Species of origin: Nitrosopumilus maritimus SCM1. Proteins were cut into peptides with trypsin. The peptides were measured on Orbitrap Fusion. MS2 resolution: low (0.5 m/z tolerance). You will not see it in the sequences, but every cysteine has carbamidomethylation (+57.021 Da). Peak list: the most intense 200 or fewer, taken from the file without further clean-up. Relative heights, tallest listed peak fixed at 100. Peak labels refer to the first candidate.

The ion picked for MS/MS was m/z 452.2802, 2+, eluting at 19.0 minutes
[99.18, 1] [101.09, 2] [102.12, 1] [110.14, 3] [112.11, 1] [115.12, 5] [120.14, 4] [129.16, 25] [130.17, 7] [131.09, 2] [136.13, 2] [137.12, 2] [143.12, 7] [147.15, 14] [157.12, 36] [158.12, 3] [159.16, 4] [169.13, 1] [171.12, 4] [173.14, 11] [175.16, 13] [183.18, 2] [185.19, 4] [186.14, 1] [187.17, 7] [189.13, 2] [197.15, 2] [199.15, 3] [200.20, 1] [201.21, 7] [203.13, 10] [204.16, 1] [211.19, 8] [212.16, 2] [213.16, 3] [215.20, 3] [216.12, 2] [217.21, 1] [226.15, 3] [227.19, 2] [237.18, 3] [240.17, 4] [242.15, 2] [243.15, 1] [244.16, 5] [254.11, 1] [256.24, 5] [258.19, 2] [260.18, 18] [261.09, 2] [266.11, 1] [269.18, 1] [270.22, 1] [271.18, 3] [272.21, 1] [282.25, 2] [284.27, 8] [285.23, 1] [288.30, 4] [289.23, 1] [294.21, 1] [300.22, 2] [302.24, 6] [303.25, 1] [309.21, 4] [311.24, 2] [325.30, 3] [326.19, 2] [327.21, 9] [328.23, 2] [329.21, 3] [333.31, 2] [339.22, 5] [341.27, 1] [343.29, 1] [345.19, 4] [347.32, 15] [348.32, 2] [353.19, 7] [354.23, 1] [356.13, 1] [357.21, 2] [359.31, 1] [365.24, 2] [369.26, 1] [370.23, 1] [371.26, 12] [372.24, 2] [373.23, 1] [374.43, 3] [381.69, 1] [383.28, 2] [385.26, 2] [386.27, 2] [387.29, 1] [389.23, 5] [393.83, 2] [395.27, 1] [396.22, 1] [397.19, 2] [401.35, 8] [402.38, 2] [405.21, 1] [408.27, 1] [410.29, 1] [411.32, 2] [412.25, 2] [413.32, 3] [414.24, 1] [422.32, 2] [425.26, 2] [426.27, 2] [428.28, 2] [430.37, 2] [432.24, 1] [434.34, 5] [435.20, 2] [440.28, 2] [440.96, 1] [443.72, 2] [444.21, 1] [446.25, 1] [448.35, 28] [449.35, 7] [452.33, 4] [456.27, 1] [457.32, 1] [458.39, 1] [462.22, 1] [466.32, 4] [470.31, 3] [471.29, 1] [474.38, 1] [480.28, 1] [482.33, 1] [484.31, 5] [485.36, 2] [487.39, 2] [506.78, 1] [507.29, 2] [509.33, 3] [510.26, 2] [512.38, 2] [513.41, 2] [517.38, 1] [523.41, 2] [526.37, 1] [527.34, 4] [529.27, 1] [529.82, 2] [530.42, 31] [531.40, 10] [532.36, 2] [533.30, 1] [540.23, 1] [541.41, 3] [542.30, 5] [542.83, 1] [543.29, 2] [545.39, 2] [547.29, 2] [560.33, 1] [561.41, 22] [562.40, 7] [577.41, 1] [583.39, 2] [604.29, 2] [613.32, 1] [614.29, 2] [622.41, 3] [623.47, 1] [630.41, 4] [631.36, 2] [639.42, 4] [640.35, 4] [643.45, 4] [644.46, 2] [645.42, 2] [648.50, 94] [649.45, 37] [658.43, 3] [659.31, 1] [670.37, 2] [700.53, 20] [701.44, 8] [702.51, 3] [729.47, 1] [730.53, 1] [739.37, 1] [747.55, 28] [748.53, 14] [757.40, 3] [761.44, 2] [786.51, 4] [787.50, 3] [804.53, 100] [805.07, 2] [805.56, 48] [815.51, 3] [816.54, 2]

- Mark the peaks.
  y1 = 147.15; y2 = 260.18; y3 = 347.32; y4 = 448.35; y5 = 561.41; y6 = 648.50; y7 = 747.55; y8 = 804.53; b2 = 157.12; b3 = 256.24; b8 = 757.40; y6-H2O = 630.41; y8-H2O = 786.51; a2 or y1-H2O = 129.16; y4 isotope = 449.35; y5 isotope = 562.40; y6-H2O isotope = 631.36; y6 isotope = 649.45; y7 isotope = 748.53

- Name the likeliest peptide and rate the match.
  1. VGVSITSIK (0.99)